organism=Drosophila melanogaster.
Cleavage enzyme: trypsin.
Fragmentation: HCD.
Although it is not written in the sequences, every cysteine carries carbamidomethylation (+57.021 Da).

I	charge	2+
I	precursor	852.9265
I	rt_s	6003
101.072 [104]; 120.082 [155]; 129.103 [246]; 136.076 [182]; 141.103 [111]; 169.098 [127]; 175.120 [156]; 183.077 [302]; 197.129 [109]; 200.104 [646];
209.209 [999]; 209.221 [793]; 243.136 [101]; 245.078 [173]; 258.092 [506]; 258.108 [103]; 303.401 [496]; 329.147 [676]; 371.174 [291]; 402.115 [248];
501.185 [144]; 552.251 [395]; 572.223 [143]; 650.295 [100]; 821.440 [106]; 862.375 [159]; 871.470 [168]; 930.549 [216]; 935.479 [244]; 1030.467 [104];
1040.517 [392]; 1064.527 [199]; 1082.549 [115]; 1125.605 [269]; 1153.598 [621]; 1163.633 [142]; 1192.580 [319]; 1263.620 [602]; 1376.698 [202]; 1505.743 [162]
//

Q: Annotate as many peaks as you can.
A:
552.251 y4
821.440 y6
935.479 y7
1064.527 y8
1192.580 y9
1263.620 y10
1376.698 y11
1505.743 y12
200.104 b2
329.147 b3
1040.517 b9
1153.598 b10
183.077 b2-NH3
1125.605 a10
243.136 int. EI
258.092 int. PC
258.108 int. QE
371.174 int. LPC
101.072 Imm-Q
136.076 Imm-Y

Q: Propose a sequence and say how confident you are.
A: AQEIAQENRLPCIY, probability 0.99

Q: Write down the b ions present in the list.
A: b2, b3, b9 and b10.

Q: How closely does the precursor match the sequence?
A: The error is +4.9 ppm relative to the theoretical m/z of 852.9223.

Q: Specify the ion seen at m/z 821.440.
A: m/z 821.440 is labelled y6, which refers to the last 6 residues (RLPCIY), charge 1+.